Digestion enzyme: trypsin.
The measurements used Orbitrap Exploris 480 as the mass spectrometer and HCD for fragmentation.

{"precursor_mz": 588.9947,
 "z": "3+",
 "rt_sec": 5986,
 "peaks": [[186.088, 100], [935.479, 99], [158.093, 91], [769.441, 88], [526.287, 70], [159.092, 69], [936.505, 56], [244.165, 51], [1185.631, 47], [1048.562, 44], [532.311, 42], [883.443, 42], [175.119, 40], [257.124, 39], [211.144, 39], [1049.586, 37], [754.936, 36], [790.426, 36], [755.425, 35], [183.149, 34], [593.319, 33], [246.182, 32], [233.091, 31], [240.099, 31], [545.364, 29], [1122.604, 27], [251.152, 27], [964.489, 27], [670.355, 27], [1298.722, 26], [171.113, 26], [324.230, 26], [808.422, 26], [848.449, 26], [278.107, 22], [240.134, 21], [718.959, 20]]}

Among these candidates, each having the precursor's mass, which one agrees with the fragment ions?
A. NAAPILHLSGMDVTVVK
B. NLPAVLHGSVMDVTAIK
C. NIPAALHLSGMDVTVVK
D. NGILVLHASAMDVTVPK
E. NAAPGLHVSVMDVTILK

Option: A; peptide: NAAPILHLSGMDVTVVK.

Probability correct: 0.99
Annotation: 186.088 is b2, 935.479 is y9, 158.093 is a2, 1185.631 is y11, 1048.562 is y10, 257.124 is b3, 211.144 is internal PI, 754.936 is y14++, 183.149 is internal PI-CO, 593.319 is y11++, 246.182 is y2, 240.099 is b3-NH3, 545.364 is y5, 251.152 is internal LH, 1298.722 is y12, 324.230 is internal PIL, 848.449 is y8, 240.134 is internal AAP